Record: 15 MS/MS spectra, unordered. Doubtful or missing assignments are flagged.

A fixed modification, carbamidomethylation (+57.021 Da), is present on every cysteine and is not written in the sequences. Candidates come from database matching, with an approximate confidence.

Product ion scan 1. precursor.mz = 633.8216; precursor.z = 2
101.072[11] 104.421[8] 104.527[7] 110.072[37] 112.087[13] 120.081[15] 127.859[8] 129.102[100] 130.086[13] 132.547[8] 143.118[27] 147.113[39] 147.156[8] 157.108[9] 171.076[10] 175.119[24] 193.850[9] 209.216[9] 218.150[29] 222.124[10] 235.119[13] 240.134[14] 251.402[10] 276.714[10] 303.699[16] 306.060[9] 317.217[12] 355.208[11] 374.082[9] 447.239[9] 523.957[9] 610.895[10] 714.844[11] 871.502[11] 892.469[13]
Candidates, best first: unassigned
Precursor neutral mass: 1265.629 Da

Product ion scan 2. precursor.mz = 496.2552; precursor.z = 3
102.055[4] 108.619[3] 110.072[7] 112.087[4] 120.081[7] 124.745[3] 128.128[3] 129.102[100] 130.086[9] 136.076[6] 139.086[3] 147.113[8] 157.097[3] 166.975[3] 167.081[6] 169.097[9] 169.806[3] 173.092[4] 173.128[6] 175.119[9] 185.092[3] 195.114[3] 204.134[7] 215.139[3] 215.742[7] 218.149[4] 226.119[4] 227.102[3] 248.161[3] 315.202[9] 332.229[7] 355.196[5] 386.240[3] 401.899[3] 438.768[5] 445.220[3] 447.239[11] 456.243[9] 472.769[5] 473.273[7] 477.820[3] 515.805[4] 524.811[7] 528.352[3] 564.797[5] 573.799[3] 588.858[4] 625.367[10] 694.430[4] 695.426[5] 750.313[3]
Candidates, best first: unknown
Precursor neutral mass: 1485.744 Da

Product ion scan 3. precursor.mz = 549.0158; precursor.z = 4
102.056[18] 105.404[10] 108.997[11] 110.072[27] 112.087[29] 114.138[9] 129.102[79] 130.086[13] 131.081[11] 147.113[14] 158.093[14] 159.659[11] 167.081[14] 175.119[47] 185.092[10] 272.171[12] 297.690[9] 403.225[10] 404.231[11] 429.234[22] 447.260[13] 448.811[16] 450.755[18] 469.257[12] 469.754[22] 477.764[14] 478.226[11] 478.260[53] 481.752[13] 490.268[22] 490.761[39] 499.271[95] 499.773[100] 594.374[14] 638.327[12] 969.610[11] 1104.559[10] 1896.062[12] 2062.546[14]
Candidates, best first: no reliable match
Precursor neutral mass: 2192.034 Da

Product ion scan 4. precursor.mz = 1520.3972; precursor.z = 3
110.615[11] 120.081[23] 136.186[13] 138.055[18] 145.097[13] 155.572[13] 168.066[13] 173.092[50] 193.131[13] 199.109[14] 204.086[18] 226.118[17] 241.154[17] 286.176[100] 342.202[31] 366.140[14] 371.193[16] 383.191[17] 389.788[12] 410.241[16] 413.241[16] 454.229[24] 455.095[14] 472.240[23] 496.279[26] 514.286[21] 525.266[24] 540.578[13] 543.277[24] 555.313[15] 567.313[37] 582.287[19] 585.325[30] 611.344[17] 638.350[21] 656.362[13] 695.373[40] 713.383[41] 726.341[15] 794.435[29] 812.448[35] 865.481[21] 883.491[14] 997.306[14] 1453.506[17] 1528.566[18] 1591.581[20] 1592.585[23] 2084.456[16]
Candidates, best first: unknown
Precursor neutral mass: 4558.170 Da

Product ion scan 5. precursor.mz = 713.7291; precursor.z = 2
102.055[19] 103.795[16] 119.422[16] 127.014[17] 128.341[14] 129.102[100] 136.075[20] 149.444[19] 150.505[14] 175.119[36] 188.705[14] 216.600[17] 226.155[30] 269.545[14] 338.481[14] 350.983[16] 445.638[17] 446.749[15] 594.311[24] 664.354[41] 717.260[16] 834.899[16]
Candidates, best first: no confident match
Precursor neutral mass: 1425.444 Da

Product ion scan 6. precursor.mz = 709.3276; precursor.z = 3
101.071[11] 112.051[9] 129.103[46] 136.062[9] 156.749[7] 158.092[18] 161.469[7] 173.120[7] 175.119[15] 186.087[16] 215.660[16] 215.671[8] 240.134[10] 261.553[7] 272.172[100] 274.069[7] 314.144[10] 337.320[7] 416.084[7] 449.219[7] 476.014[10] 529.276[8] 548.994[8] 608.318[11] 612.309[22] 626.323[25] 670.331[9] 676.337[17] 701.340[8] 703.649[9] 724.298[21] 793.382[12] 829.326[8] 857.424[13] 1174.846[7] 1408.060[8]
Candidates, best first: not identified
Precursor neutral mass: 2124.961 Da

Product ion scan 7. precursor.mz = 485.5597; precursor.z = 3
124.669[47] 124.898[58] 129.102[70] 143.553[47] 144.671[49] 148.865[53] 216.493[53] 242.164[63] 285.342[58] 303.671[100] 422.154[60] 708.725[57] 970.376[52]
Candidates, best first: unassigned
Precursor neutral mass: 1453.657 Da

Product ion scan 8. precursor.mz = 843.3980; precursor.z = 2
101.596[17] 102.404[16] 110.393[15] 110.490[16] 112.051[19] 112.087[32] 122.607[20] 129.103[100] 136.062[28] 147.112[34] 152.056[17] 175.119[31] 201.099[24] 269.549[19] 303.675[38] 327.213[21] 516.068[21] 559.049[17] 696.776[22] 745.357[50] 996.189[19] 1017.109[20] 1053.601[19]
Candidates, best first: no confident match
Precursor neutral mass: 1684.781 Da

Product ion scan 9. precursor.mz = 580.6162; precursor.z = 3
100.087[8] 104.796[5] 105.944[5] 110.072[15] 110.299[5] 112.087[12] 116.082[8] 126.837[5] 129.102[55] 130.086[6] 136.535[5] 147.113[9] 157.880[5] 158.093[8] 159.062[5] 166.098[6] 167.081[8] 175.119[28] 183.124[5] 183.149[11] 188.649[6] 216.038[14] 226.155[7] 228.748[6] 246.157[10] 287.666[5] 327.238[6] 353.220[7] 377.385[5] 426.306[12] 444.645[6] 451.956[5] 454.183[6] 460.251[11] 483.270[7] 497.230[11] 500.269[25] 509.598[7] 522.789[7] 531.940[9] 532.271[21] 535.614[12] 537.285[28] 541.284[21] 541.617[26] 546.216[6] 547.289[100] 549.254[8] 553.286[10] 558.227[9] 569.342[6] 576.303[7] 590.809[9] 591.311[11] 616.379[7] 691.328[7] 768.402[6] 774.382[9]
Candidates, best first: not identified
Precursor neutral mass: 1738.827 Da

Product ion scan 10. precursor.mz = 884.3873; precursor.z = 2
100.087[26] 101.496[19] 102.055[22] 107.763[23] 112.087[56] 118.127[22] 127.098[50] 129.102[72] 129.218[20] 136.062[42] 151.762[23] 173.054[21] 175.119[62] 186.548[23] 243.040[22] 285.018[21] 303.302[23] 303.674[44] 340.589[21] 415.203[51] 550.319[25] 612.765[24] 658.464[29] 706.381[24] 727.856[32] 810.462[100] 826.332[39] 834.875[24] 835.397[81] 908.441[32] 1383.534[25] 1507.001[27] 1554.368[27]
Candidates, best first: unknown
Precursor neutral mass: 1766.760 Da

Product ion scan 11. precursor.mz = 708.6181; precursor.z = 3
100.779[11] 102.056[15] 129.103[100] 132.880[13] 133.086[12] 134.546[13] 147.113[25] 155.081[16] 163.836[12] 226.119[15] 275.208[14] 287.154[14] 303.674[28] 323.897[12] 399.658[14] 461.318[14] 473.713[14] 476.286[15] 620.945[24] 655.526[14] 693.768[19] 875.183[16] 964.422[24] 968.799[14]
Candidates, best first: none found
Precursor neutral mass: 2122.832 Da

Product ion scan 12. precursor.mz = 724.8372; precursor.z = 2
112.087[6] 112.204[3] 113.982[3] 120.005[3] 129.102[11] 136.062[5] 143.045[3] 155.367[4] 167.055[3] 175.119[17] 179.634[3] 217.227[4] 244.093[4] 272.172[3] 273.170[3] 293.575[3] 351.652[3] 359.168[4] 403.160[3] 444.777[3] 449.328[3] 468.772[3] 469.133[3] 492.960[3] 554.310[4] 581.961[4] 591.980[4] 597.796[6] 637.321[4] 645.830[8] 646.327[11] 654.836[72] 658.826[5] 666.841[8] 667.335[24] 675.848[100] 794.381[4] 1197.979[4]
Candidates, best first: no reliable match
Precursor neutral mass: 1447.660 Da

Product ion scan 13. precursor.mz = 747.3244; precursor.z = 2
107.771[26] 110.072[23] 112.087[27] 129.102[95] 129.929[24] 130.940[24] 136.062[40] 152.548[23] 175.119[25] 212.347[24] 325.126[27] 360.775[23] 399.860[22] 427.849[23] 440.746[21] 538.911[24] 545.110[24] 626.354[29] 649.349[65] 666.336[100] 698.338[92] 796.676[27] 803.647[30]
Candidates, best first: unknown
Precursor neutral mass: 1492.634 Da

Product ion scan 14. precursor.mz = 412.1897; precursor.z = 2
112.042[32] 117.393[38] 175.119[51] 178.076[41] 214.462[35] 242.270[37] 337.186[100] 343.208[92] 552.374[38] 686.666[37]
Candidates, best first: unknown
Precursor neutral mass: 822.365 Da

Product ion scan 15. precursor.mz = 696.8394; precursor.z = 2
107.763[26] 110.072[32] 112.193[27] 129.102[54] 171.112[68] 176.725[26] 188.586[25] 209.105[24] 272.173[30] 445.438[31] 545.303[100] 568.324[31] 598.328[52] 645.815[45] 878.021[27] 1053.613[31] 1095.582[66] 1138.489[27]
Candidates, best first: no confident match
Precursor neutral mass: 1391.664 Da

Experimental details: The sample originates from Homo sapiens. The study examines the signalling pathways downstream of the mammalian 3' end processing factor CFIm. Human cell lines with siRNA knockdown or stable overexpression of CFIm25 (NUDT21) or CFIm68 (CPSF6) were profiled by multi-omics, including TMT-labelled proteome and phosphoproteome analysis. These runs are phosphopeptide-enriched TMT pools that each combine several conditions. Acquired on Q Exactive HF.